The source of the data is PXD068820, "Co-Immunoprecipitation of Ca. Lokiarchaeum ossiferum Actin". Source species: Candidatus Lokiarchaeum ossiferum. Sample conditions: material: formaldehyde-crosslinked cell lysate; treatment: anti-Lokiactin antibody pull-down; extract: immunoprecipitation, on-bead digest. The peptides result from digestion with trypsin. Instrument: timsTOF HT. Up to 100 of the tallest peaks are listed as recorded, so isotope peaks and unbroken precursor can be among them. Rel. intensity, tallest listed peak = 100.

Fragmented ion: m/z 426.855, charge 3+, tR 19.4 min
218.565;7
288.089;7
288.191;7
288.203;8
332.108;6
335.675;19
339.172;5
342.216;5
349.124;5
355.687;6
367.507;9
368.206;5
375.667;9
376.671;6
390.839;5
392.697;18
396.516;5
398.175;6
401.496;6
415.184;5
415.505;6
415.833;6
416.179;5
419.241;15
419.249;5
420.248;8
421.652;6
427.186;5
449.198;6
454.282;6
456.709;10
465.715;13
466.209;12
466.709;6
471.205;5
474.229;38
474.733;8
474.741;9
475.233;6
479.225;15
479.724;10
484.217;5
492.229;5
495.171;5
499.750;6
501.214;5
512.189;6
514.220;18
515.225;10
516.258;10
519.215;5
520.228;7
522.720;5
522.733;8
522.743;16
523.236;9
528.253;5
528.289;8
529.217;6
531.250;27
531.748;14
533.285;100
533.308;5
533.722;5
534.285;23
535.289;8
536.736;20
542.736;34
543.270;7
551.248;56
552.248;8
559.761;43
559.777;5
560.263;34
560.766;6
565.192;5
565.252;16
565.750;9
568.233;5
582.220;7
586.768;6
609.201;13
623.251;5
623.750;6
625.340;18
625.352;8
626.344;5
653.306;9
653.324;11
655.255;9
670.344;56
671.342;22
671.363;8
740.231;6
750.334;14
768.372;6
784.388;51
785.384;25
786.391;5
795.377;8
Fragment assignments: 288.20: y2 | 335.68: y5²⁺ | 392.70: y6²⁺ | 419.24: y3 | 420.25: y3 isotope | 421.65: b7-H2O²⁺ | 465.72: y7-NH3²⁺ | 474.23: y7²⁺ | 474.73: y7²⁺ isotope | 475.23: y7²⁺ 2nd isotope | 495.17: b4 | 516.26: y4-NH3 | 522.73: y8-NH3²⁺ | 523.24: y8-NH3²⁺ isotope | 529.22: internal-NYNH | 531.25: y8²⁺ | 531.75: y8²⁺ isotope | 533.29: y4 | 534.29: y4 isotope | 535.29: y4 2nd isotope | 551.25: y9-NH3²⁺ | 559.76: y9²⁺ | 560.26: y9²⁺ isotope | 560.77: y9²⁺ 2nd isotope | 609.20: b5 | 653.32: y5-NH3 | 670.34: y5 | 671.34: y5 isotope | 784.39: y6
First choice: C[Carbamidomethyl]GNYNHNMIR (confidence 99%)
Chemical formula: C51H79N19O16S2; Calculated monoisotopic mass: 1277.5394 Da; Bond coverage: 8 of 9; Taxon: Candidatus Lokiarchaeum